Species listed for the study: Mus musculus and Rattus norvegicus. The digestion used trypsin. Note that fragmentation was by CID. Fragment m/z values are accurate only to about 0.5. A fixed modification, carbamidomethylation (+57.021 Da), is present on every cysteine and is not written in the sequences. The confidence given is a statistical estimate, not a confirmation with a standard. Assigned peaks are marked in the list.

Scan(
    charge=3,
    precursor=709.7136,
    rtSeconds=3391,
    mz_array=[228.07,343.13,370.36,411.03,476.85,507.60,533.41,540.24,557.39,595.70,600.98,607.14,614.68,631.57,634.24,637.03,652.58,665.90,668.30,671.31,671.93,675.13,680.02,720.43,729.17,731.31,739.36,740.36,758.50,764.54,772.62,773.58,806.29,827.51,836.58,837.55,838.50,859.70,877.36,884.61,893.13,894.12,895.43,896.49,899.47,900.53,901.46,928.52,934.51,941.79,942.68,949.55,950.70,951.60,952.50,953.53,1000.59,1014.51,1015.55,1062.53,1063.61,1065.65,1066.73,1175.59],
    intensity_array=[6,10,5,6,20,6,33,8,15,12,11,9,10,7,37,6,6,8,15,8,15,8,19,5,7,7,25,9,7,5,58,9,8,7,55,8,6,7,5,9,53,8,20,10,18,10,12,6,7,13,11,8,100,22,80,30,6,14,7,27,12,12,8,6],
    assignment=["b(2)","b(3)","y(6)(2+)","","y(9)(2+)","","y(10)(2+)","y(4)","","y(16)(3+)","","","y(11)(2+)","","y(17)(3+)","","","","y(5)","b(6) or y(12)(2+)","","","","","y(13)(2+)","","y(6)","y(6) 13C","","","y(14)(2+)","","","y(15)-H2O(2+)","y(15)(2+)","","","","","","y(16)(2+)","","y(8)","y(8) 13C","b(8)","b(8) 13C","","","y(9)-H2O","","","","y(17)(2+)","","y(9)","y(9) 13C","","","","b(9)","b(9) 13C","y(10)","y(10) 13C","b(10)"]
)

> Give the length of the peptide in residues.
The peptide has 19 residues.

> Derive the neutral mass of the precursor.
Multiplying (m/z − 1.00728) by 3 gives a neutral mass of 2126.119 Da.

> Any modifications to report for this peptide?
No reportable modification.

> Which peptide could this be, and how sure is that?
NLDLKSDLYIGGVAKETYK
Estimated confidence: 99%

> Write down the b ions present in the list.
b2, b3, b8, b9 and b10.